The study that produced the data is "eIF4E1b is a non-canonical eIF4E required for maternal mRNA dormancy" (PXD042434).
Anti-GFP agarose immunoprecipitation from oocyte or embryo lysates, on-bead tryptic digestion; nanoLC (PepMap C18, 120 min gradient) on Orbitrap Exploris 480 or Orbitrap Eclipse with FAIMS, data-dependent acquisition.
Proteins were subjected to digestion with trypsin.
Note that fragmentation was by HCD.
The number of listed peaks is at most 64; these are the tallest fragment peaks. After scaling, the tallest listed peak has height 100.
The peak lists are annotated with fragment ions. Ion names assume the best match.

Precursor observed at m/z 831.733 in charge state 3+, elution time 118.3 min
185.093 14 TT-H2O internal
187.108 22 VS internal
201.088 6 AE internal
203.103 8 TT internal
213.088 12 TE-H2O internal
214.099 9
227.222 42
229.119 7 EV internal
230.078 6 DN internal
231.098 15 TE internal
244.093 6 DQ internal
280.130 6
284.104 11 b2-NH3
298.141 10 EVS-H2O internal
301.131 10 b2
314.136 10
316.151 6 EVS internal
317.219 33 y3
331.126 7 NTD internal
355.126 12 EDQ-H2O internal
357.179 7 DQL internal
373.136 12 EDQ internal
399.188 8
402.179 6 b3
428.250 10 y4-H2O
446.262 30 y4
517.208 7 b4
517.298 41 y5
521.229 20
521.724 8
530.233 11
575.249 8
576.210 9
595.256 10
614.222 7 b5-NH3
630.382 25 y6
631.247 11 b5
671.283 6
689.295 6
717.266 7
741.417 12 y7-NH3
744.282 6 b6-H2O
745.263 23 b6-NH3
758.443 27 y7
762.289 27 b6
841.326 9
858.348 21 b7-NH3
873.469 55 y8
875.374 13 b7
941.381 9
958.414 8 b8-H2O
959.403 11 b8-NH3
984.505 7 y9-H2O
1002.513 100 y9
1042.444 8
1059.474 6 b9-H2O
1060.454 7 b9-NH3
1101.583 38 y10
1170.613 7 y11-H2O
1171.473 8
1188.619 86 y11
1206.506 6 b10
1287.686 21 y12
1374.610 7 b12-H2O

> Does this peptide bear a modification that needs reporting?
Nope.

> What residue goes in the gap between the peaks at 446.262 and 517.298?
The step is 71.036; alanine (A) has residue mass 71.037 and matches it.

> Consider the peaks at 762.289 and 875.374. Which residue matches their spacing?
The spacing of 113.085 matches leucine or isoleucine (L/I), whose residue mass is 113.084.

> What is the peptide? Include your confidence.
WNTDNMLTTEVSVEDQLAEGLK - 0.99

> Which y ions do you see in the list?
y3, y4, y5, y6, y7, y8, y9, y10, y11 and y12.

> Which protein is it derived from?
Non-selective voltage-gated ion channel VDAC3 (zgc:56235, Q7ZV39), residues 75 to 96.